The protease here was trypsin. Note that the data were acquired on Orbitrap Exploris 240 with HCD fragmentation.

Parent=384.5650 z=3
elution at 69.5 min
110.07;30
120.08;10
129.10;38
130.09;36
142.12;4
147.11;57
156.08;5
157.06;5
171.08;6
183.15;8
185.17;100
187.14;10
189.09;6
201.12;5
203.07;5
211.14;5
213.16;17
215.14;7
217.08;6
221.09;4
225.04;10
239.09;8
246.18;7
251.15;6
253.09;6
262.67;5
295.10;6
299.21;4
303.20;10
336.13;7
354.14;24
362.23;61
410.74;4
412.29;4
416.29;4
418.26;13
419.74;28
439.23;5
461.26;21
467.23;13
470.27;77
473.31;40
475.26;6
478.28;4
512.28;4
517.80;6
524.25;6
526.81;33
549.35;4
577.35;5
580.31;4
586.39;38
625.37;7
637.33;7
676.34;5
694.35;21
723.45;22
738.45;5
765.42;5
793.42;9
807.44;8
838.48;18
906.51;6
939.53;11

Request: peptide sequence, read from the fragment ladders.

A precursor at m/z 384.5650 with charge 3+ means a neutral mass of 1150.673 Da.

y series, read from the C-terminus, beginning at water plus a proton (19.018):
y1 147.11: +128.09 = K
y2 246.18: +99.07 = V
y3 303.20: +57.02 = G
y4 416.29: +113.09 = L/I
y5 473.31: +57.02 = G
y6 586.39: +113.08 = L/I
y7 723.45: +137.06 = H
y8 838.48: +115.03 = D
y9 939.53: +101.05 = T
Between the last y ion and the whole peptide (MH+): 212.15 = a gap that could be L/I + V

Beginning at a proton (1.007), read the b ions from the N-terminus:
b2 213.16: +212.15 = a gap that could be L/I + V
b? 906.51: +693.35 = an unassigned stretch
End of the b ladder to MH+ - H2O: 227.16 = a gap that could be K + V

So far the sequence reads {212.15}TDHLGLGVK, with masses in place of the unread parts. I and L are not distinguished.

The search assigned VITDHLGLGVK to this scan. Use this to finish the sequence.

The gap of 212.15 is VI, calculated 212.152.
Peptide mass: 1150.671 Da (calculated).

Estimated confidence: almost certain, 99%
Ion assignments:
* 110.07 = imm H
* 129.10 = y1-H2O+
* 130.09 = y1-NH3+
* 147.11 = y1+
* 185.17 = a2+
* 187.14 = internal-IT-CO
* 189.09 = internal-TD-CO
* 213.16 = b2+
* 215.14 = internal-IT
* 217.08 = internal-TD
* 246.18 = y2+
* 251.15 = internal-HL
* 253.09 = internal-DH
* 303.20 = y3+
* 336.13 = internal-TDH-H2O
* 354.14 = internal-TDH
* 362.23 = y7++
* 410.74 = y8-H2O++
* 416.29 = y4+
* 419.74 = y8++
* 461.26 = y9-H2O++
* 467.23 = internal-ITDH
* 470.27 = y9++
* 473.31 = y5+
* 517.80 = y10-H2O++
* 526.81 = y10++
* 586.39 = y6+
* 723.45 = y7+
* 838.48 = y8+
* 906.51 = b9+
* 939.53 = y9+